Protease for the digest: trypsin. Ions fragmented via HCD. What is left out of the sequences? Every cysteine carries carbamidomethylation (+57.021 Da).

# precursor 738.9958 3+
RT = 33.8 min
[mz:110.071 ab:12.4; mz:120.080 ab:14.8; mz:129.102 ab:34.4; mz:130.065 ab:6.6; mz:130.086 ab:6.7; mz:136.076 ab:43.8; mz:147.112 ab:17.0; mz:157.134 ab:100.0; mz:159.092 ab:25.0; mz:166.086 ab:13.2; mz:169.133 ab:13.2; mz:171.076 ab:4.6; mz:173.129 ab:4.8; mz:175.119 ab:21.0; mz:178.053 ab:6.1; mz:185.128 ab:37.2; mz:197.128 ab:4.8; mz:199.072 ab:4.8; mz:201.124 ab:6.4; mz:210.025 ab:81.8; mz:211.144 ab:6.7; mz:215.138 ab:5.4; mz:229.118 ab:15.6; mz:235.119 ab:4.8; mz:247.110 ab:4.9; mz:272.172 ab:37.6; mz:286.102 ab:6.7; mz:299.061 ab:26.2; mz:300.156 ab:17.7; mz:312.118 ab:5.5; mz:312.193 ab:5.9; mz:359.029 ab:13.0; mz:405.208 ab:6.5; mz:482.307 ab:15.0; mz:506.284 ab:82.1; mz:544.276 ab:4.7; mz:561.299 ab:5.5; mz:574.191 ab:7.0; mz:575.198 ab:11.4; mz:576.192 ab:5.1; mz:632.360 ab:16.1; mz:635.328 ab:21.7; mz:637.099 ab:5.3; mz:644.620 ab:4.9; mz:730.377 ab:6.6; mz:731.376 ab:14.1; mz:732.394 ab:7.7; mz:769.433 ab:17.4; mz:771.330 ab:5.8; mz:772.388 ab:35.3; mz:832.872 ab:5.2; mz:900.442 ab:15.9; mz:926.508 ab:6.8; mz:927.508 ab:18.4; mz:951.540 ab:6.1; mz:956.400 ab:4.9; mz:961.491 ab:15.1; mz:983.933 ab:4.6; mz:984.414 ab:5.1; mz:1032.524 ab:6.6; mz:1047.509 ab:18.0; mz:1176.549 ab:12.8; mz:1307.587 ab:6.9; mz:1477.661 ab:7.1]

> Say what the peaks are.
110.071 -> imm(H); 120.080 -> imm(F); 157.134 -> a2; 159.092 -> imm(W); 175.119 -> y1; 185.128 -> b2; 201.124 -> internal LD-CO; 229.118 -> internal LD; 235.119 -> internal PH; 272.172 -> y2; 300.156 -> b3; 506.284 -> y4; 635.328 -> y5; 771.330 -> y12++; 772.388 -> y6; 900.442 -> y7; 1047.509 -> y8; 1176.549 -> y9; 1307.587 -> y10; 1477.661 -> y12-CH4SO

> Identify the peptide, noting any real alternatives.
ALDSTWSM[Oxidation]MEFQHEPHPR - fairly confident / ALDSTWSMM[Oxidation]EFQHEPHPR - doubtful
The fragments leave the site open.